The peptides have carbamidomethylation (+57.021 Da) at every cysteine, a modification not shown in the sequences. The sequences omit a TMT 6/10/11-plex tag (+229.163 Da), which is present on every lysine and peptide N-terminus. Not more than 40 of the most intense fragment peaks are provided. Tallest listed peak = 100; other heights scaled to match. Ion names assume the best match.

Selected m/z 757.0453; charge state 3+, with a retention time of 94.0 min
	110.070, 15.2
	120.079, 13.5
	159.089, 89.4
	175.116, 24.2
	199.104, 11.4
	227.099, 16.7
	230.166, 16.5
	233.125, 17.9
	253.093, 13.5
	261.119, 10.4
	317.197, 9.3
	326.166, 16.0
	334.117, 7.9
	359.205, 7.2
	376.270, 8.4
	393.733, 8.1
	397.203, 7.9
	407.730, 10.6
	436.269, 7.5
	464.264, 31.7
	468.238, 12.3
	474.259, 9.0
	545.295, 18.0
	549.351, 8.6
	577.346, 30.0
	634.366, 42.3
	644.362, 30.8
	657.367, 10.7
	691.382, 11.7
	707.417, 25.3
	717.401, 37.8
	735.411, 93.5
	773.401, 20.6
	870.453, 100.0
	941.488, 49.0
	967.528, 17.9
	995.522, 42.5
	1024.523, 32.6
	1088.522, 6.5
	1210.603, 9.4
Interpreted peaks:
* 175.116 = y1
* 474.259 = y4
* 545.295 = y5
* 644.362 = y6
* 773.401 = y7
* 870.453 = y8
* 941.488 = y9
* 1088.522 = y10
* 317.197 = b1
* 464.264 = b2
* 577.346 = b3
* 634.366 = b4
* 735.411 = b5
* 995.522 = b7
* 1024.523 = y10-CH4SO
* 1210.603 = y11-CH4SO
* 717.401 = b5-H2O
* 436.269 = a2
* 549.351 = a3
* 707.417 = a5
* 967.528 = a7
* 199.104 = internal TP
* 227.099 = internal PE
* 233.125 = internal PY-CO
* 261.119 = internal PY
* 326.166 = internal PEV
* 334.117 = internal WM(ox)
* 397.203 = internal APEV
* 468.238 = internal PEVAA
* 120.079 = Imm-F
* 159.089 = Imm-W
* 230.166 = tag ion
Top candidate: SFIGTPYWM(ox)APEVAAVER
ID confidence: very high
PTMs: oxidation on M9
Chemical formula: C102[13C]4H158N23[15N]O29S
Calculated monoisotopic mass: 2268.1452 Da
Precursor error: -13.7 ppm
Intensity explained: 91%
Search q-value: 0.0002
Precursor neutral mass: 2268.114 Da
Order not fixed by the main ion series: P6-Y7, A15-E17

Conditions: Species sampled: Mus musculus. Sample details: run type: fraction series; material: striatum; mixed conditions: vehicle + L-dopa and sitagliptin + L-dopa; fraction: fraction 09. Peptides were generated by digestion with trypsin. The instrument in this experiment was Orbitrap Exploris 240; ions were fragmented by HCD.